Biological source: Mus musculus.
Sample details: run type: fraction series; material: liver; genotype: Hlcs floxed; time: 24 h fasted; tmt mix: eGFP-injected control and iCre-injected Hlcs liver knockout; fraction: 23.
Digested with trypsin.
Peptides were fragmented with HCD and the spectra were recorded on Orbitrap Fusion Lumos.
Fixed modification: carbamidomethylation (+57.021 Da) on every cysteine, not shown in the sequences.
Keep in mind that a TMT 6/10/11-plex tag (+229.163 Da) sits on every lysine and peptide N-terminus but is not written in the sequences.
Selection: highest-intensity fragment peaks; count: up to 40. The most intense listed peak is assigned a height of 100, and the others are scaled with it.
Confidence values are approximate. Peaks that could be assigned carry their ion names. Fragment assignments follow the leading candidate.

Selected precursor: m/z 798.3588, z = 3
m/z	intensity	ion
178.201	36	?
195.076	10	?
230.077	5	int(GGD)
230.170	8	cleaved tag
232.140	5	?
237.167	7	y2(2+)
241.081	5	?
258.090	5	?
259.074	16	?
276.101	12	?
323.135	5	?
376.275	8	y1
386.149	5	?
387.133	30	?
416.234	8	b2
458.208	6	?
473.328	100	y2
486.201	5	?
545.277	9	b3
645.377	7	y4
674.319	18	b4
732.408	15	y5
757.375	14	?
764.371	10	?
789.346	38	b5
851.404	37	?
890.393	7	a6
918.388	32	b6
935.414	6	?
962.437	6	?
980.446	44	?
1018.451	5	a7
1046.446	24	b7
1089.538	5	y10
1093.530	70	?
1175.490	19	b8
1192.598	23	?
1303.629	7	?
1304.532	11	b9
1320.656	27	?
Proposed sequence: AN(deam)EEDEQEEGGDGASGDPK
Assignment confidence: 0.98
Lower-ranked matches: -
Modifications: deamidation on N2; Elemental formula: C90[13C]8H151N23[15N]2O44; Precursor error: -0.4 ppm; Intensity explained: 46%; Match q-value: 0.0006; Species: Mus musculus